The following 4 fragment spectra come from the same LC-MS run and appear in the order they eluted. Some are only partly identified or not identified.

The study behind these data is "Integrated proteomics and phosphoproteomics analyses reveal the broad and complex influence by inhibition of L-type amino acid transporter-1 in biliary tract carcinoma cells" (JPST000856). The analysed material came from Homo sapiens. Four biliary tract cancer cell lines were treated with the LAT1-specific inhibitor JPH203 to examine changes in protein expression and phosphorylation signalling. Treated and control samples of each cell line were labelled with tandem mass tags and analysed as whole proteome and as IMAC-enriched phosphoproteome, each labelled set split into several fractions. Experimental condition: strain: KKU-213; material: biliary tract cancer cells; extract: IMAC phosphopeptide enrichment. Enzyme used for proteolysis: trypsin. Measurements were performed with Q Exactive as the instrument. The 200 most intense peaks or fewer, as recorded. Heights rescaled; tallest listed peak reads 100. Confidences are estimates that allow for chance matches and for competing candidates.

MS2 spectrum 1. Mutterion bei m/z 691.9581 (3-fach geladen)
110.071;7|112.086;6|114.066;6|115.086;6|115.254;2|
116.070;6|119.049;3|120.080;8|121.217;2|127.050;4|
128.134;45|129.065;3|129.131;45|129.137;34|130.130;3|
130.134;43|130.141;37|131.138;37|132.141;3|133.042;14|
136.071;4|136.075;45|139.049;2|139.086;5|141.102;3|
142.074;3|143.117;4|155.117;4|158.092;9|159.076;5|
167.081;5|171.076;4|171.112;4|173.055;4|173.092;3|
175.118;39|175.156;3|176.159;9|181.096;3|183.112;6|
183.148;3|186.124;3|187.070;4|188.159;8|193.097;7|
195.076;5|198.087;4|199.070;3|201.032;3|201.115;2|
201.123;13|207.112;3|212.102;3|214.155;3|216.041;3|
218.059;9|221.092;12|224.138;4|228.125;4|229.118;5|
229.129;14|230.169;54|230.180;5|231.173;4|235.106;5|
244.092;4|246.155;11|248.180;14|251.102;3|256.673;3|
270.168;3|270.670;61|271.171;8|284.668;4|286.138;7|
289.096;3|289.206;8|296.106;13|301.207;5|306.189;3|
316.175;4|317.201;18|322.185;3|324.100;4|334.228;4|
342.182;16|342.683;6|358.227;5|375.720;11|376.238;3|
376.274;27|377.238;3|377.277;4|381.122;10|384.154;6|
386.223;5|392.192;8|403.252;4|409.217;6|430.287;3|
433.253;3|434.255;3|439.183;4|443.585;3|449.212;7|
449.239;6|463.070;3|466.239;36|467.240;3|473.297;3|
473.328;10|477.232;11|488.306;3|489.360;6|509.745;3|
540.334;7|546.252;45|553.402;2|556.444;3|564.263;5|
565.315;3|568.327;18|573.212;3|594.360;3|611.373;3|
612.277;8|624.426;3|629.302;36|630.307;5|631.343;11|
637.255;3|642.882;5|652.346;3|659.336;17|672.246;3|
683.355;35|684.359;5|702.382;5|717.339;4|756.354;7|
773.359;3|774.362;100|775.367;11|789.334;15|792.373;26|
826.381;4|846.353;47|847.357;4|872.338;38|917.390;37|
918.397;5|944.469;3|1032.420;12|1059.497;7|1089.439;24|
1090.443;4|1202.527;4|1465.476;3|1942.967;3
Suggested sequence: (+229.16)-SC(+57.02)S(+79.97)LDLGDAGC(+57.02)YGYAR (0.99)
Elemental formula: C80[13C]4H130N22[15N]O32PS2
Bonds covered: 13 of 15
Species: Homo sapiens
Observed mass: 2072.852 Da
Marked peaks:
112.09,R-NH3 immonium
128.13,tag reporter
129.07,int(AG)
129.13,tag reporter
129.14,tag reporter
130.13,tag reporter
130.13,tag reporter
130.14,tag reporter
131.14,tag reporter
132.14,tag reporter isotope
133.04,C(cam) immonium
136.08,Y immonium
143.12,int(LG-CO)
158.09,y1-NH3
159.08,int(DA-CO)
171.11,int(LG)
173.06,int(GD)
175.12,y1
187.07,int(DA)
193.10,int(YG-CO)
201.12,int(LD-CO)
207.11,int(YA-CO)
218.06,int(GC(+57.02))
221.09,int(YG)
229.12,int(LD)
229.13,y2-NH3
230.17,whole tag
231.17,whole tag isotope
235.11,int(YA)
244.09,int(GDA)
246.16,y2
286.14,int(DLG)
289.10,int(AGC(+57.02))
289.21,a1
296.11,int(C(+57.02)Y-CO)
317.20,b1
324.10,int(C(+57.02)Y)
381.12,int(GC(+57.02)Y)
384.15,int(YGY)
392.19,y3-NH3
409.22,y3
449.21,y4-NH3
449.24,a2
466.24,y4
467.24,y4 isotope
477.23,b2
546.25,b3-H3PO4
612.28,y5-NH3
629.30,y5
630.31,y5 isotope
659.34,b4-H3PO4
774.36,b5-H3PO4
775.37,b5-H3PO4 isotope
789.33,y6
846.35,y7
847.36,y7 isotope
872.34,b5
917.39,y8
918.40,y8 isotope
944.47,b7-H3PO4
1032.42,y9
1059.50,b8-H3PO4
1089.44,y10
1090.44,y10 isotope
1202.53,y11

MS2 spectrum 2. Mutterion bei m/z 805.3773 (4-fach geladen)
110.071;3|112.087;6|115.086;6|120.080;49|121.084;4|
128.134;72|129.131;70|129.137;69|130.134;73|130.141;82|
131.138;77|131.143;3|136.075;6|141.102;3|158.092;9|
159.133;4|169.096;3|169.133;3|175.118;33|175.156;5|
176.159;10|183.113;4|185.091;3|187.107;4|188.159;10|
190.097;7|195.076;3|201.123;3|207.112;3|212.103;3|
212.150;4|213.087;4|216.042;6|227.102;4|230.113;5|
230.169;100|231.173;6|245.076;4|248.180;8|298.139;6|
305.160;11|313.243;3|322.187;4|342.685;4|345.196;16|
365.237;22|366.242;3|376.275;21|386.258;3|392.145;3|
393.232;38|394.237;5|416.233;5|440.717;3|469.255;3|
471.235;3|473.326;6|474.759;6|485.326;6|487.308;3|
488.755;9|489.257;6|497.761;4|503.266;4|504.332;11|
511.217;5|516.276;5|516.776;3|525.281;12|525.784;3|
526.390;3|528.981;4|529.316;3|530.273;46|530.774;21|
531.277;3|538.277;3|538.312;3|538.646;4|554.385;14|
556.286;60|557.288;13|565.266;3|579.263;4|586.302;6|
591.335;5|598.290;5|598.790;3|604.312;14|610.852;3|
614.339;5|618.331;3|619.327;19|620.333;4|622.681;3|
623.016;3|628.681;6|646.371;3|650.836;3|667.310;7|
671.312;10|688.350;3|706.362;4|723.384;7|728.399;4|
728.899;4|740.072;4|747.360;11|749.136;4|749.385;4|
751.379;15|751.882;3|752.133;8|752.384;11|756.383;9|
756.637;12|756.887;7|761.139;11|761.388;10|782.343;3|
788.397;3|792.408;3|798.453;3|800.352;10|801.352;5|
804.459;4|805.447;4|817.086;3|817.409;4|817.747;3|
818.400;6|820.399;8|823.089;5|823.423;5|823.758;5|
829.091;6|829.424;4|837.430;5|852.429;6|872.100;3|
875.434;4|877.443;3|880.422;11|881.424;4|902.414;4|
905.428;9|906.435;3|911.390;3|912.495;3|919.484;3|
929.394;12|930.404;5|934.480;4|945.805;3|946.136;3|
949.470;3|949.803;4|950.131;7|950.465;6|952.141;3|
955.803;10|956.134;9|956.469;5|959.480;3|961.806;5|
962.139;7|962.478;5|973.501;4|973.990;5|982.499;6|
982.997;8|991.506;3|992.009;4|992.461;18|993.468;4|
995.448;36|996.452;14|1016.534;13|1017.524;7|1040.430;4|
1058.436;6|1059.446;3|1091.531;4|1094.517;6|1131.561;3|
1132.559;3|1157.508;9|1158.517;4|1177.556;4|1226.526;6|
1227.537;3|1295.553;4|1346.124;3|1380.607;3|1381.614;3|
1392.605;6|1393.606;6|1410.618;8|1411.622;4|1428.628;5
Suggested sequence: (+229.16)-YPESNRT(+79.97)PVK(+229.16)PSS(+79.97)VEEEDSFFR (0.80) / (+229.16)-YPESNRT(+79.97)PVK(+229.16)PS(+79.97)SVEEEDSFFR (0.20)
Too few site-determining ions to place the modification firmly.
Species: Homo sapiens
Observed mass: 3217.480 Da
Marked peaks (first sequence):
112.09,R-NH3 immonium
120.08,F immonium
121.08,F immonium isotope
128.13,tag reporter
129.13,tag reporter
129.14,tag reporter
130.13,tag reporter
130.14,tag reporter
131.14,tag reporter
131.14,tag reporter
136.08,Y immonium
158.09,y1-NH3
175.12,y1
230.17,whole tag
231.17,whole tag isotope
305.16,y2-NH3
322.19,y2
365.24,a1
366.24,a1 isotope
393.23,b1
394.24,b1 isotope
469.26,y3
488.76,b6++
489.26,b6++ isotope
530.27,b7-H3PO4++
530.77,b7-H3PO4++ isotope
531.28,b7-H3PO4++ 2nd isotope
538.28,y4-H2O
554.39,int(PVK(+229.16))
556.29,y4
557.29,y4 isotope
579.26,b7++
591.34,a3
619.33,b3
620.33,b3 isotope
671.31,y5
688.35,b4-H2O
706.36,b4
782.34,y6-H2O
792.41,a5
800.35,y6
801.35,y6 isotope
820.40,b5
911.39,y7-H2O
929.39,y7
930.40,y7 isotope
959.48,b6-NH3
982.50,b13-H3PO4++
983.00,b13-H3PO4++ isotope
1040.43,y8-H2O
1058.44,y8
1059.45,y8 isotope
1157.51,b7
1158.52,b7 isotope
1226.53,y10-H3PO4
1227.54,y10-H3PO4 isotope
1410.62,y12-H3PO4
1411.62,y12-H3PO4 isotope

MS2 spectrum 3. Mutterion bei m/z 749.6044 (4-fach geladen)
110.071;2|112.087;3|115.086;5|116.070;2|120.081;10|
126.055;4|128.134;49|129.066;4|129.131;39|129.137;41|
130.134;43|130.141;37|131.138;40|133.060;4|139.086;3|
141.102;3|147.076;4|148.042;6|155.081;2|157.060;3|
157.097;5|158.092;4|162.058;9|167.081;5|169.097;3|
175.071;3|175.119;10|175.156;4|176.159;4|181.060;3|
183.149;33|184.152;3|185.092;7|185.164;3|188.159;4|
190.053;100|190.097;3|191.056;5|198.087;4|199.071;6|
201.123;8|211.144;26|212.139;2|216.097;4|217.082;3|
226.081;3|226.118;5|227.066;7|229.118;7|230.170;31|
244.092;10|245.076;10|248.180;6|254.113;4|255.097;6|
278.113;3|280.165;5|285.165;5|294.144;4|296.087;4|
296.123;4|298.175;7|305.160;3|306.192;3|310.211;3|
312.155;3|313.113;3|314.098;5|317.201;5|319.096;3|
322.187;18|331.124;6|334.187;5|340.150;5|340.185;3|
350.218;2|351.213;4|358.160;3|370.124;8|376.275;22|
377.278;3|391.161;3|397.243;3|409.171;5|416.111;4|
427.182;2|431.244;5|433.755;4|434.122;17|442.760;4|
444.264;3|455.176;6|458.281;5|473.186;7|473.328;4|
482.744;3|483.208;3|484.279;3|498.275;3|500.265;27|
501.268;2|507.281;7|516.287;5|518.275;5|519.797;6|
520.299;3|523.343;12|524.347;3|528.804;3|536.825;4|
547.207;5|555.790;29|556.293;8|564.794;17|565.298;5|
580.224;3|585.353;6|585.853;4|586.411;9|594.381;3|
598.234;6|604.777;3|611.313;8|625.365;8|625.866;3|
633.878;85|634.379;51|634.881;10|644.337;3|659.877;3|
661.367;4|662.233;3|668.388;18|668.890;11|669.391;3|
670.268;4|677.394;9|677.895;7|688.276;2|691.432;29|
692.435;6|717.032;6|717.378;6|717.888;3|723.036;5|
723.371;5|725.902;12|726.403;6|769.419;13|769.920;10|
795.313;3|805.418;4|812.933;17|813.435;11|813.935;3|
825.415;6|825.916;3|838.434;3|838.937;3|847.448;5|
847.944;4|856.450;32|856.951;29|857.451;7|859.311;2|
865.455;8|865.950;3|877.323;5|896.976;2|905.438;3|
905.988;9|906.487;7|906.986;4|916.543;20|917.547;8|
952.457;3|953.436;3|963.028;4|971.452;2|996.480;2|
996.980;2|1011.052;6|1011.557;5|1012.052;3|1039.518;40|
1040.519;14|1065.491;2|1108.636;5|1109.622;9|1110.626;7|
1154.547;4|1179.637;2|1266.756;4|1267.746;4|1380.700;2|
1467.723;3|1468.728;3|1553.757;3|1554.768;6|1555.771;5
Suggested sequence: (+42.01)-M(+15.99)EDLDQSPLVSSSDS(+79.97)PPRPQPAFK(+229.16) (0.99)
Elemental formula: C123[13C]4H201N31[15N]O47PS
Bonds covered: 16 of 23
Species: Homo sapiens
Observed mass: 2994.388 Da
Marked peaks:
112.09,R-NH3 immonium
120.08,F immonium
128.13,tag reporter
129.13,tag reporter
129.14,tag reporter
130.13,tag reporter
130.14,tag reporter
131.14,tag reporter
141.10,int(PA-CO)
147.08,int(SS-CO)
157.06,int(SS-H2O)
157.10,int(SP-CO)
162.06,a1
167.08,int(SP-H2O)
169.10,int(PA)
175.07,int(SS)
183.15,int(PL-CO)
184.15,int(PL-CO) isotope
185.09,int(SP)
190.05,b1
191.06,b1 isotope
198.09,int(QS-H2O)
201.12,int(DL-CO)
211.14,int(PL)
216.10,int(QS)
217.08,int(ED-CO)
226.12,int(PQ)
227.07,int(ED-H2O)
229.12,int(DL)
230.17,whole tag
244.09,int(DQ)
245.08,int(ED)
255.10,b2-CH4SO
280.17,int(SPL-H2O)
298.18,int(SPL)
310.21,int(PLV)
313.11,int(DQS-H2O)
319.10,b2
331.12,int(DQS)
340.15,int(EDL-H2O)
351.21,int(PPR)
358.16,int(EDL)
370.12,b3-CH4SO
376.28,y1
377.28,y1 isotope
397.24,int(SPLV)
416.11,b3-H2O
434.12,b3
473.19,int(EDLD)
483.21,b4-CH4SO
484.28,int(PLVSS)
523.34,y2
524.35,y2 isotope
536.83,y7++
547.21,b4
585.35,y8++
585.85,y8++ isotope
594.38,y3
598.23,b5-CH4SO
625.37,y9-NH3++
625.87,y9-NH3++ isotope
633.88,y9++
634.38,y9++ isotope
634.88,y9++ 2nd isotope
662.23,b5
668.39,y10-H3PO4++
668.89,y10-H3PO4++ isotope
669.39,y10-H3PO4++ 2nd isotope
691.43,y4
692.44,y4 isotope
717.38,y10++
725.90,y11-H3PO4++
726.40,y11-H3PO4++ isotope
769.42,y12-H3PO4++
769.92,y12-H3PO4++ isotope
812.93,y13-H3PO4++
813.44,y13-H3PO4++ isotope
813.94,y13-H3PO4++ 2nd isotope
856.45,y14-H3PO4++
856.95,y14-H3PO4++ isotope
857.45,y14-H3PO4++ 2nd isotope
859.31,b7-H2O
877.32,b7
905.44,y14++
905.99,y15-H3PO4++
906.49,y15-H3PO4++ isotope
906.99,y15-H3PO4++ 2nd isotope
916.54,y6
917.55,y6 isotope
1011.05,y17-H3PO4++
1011.56,y17-H3PO4++ isotope
1012.05,y17-H3PO4++ 2nd isotope
1266.76,y9

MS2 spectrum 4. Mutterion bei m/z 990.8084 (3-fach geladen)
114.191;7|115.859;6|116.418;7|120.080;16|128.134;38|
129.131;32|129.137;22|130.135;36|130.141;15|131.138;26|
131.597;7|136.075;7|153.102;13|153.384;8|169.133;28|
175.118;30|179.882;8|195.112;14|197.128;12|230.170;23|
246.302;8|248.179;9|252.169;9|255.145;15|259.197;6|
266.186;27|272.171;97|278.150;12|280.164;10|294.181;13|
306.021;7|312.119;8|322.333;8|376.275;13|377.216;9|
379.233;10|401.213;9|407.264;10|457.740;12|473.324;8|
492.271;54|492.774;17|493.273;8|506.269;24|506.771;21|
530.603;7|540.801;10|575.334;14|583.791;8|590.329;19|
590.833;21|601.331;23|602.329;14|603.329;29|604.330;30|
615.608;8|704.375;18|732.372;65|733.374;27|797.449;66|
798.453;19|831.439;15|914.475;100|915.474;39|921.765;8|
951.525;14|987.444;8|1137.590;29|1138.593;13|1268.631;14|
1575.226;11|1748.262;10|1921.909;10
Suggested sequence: (+229.16)-TNSAEVT(+79.97)PPVLSVMGEAT(+79.97)PVSIEPR (0.99)
Elemental formula: C119[13C]4H207N30[15N]O47P2S
Bonds covered: 9 of 24
Species: Homo sapiens
Observed mass: 2969.403 Da
Marked peaks:
128.13,tag reporter
129.13,tag reporter
129.14,tag reporter
130.14,tag reporter
130.14,tag reporter
131.14,tag reporter
169.13,int(PV-CO)
175.12,y1
195.11,int(PP)
197.13,int(PV)
230.17,whole tag
255.15,y2-NH3
272.17,y2
294.18,int(PPV)
401.21,y3
407.26,int(PPVL)
575.33,a4
601.33,y5
602.33,y5 isotope
603.33,b4
704.38,a5
732.37,b5
733.37,b5 isotope
797.45,y7
798.45,y7 isotope
831.44,b6
914.48,b7-H3PO4
915.47,b7-H3PO4 isotope
951.53,y9-H3PO4
1137.59,y11-H3PO4
1138.59,y11-H3PO4 isotope
1268.63,y12-H3PO4
1921.91,b16